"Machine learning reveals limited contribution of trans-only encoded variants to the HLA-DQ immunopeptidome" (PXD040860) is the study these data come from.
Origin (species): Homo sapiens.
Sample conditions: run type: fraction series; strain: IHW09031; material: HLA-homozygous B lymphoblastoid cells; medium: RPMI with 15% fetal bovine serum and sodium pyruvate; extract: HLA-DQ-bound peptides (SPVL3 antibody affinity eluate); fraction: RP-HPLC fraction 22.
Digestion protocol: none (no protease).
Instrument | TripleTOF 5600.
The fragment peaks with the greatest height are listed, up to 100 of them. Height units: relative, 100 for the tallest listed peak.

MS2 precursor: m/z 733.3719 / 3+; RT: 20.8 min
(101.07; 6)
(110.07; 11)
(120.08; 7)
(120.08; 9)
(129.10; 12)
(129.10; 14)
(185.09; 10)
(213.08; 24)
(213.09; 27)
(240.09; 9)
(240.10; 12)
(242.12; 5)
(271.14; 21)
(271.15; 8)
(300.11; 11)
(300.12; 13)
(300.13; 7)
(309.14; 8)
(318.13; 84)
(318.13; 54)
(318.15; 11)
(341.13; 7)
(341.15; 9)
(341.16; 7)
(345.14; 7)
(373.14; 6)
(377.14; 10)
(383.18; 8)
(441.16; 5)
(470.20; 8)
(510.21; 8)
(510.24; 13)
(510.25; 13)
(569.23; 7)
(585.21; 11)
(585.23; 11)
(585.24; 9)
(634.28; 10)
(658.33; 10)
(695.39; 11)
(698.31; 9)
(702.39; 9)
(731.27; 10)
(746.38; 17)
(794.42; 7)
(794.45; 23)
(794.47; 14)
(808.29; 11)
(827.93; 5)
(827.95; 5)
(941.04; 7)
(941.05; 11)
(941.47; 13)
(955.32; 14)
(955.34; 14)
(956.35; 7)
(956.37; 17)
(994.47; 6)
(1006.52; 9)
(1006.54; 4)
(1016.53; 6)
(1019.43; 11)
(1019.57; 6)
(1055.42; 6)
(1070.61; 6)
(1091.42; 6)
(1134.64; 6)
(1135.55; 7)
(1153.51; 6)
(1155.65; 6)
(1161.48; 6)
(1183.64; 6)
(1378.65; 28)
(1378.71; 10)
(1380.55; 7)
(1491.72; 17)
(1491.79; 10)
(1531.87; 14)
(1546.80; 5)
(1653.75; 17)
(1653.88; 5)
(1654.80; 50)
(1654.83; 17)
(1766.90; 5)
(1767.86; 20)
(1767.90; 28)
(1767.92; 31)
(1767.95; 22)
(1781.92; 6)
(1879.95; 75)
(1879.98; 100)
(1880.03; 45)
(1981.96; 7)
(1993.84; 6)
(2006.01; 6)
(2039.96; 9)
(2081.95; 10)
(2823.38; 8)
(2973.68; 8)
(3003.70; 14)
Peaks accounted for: [(318.13, "y3"), (1654.80, "b14"), (1378.65, "b12"), (1767.90, "b15"), (794.45, "b7"), (746.38, "b13^2"), (1491.72, "b13"), (300.12, "y3-H2O"), (695.39, "b6"), (658.33, "y17^3"), (1019.57, "b9"), (101.07, "immonium Q")]
First choice: KPRPSEVPQDEDIYILPDS
Match confidence: probable
Alternatives: n/a
Elemental formula: C97H152N24O34
Error: +1.6 ppm
Matched intensity: 19%
Backbone bonds with an ion: 9 of 18
Source protein: Protein GAPT (GAPT, Q8N292)
Precursor neutral mass: 2197.094 Da